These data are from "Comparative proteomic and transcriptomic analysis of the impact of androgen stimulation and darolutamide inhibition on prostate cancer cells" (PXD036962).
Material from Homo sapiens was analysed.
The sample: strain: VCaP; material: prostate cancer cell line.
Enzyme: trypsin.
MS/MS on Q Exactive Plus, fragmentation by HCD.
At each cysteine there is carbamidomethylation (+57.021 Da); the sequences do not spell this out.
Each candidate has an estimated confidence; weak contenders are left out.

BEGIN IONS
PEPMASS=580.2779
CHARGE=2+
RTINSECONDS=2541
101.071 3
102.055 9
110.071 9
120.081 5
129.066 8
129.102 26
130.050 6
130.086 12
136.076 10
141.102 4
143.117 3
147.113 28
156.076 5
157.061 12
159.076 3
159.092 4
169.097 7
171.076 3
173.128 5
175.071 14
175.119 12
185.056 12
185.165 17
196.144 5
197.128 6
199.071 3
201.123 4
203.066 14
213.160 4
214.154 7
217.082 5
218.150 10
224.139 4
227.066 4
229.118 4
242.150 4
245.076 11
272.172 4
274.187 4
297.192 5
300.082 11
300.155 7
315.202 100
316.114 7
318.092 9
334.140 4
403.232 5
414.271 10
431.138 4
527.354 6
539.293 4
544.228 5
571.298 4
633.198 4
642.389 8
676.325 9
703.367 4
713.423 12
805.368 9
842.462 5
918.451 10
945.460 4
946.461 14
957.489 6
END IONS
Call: N(deam)SDEADLVPAK, near certain
Mods: deamidation on N1 | Calculated mass: 1158.5404 Da | Error: +0.7 ppm | Explained intensity: 65% | Cleavages seen: 8 of 10 | Protein: Chromobox protein homolog 1 (CBX1, P83916) | Position in protein: 140-150 | Protein's organism: Homo sapiens | Measured neutral mass: 1158.541 Da | Residues whose order the peaks leave open: N1-S2, A5-D6
Fragment annotation: {"y3": 315.202, "y1": 147.113, "y1-18": 129.102, "internal LV-28": 185.165, "a2": 175.071, "b2": 203.066, "y1-17": 130.086, "b2-18": 185.056, "y7": 713.423, "internal DE": 245.076, "b3-18": 300.082, "y2": 218.150, "y4": 414.271, "b3": 318.092, "imm E": 102.055, "internal PA": 169.097, "internal ADL": 300.155, "internal DEA": 316.114, "internal VP": 197.128, "y5": 527.354, "y9": 957.489, "y8": 842.462, "y3-18": 297.192, "internal DE-28": 217.082, "internal DEAD": 431.138, "internal LV": 213.160, "y2-17": 201.123, "internal DE-18": 227.066, "internal PA-28": 141.102, "internal DL": 229.118, "b6": 633.198}